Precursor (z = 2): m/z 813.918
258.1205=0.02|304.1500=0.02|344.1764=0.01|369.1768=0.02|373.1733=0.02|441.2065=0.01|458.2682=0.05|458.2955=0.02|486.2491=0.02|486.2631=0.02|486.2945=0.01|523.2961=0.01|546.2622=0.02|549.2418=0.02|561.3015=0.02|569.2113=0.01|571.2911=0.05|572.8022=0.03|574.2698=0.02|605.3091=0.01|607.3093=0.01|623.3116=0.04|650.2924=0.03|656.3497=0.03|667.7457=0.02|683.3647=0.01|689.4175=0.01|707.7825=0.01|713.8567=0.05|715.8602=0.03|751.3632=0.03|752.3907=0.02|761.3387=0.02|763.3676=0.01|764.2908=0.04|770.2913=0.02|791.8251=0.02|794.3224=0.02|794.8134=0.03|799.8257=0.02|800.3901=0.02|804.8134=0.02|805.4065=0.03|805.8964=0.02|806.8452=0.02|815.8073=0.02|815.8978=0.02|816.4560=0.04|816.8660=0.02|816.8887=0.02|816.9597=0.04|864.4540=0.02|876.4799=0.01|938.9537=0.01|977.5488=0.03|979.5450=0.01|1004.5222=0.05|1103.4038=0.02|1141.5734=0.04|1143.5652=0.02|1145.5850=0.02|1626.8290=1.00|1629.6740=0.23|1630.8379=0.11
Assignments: 549.2418 = y4, 650.2924 = y5, 763.3676 = y6, 1004.5222 = y8, 1141.5734 = y9, 571.2911 = y9^2+, 656.3497 = y11^2+, 713.8567 = y12^2+, 373.1733 = b4, 486.2491 = b5, 623.3116 = b6, 751.3632 = b7, 864.4540 = b8, 977.5488 = b9, 605.3091 = b6-18, 805.4065 = prec-17^2+, 1626.8290 = prec
Peptide: TVDGIHQILTQMDR 0.99
Calculated mass: 1625.8195 Da; Bond coverage: 9 of 13; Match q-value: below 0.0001; Taxon: Flavobacterium johnsoniae; Neutral mass: 1625.821 Da

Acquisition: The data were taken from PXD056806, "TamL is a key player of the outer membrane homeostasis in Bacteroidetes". The sample comes from Flavobacterium johnsoniae. Recorded for this sample: medium: CYE medium. The proteins were cleaved with trypsin. The peptides were measured on timsTOF Pro.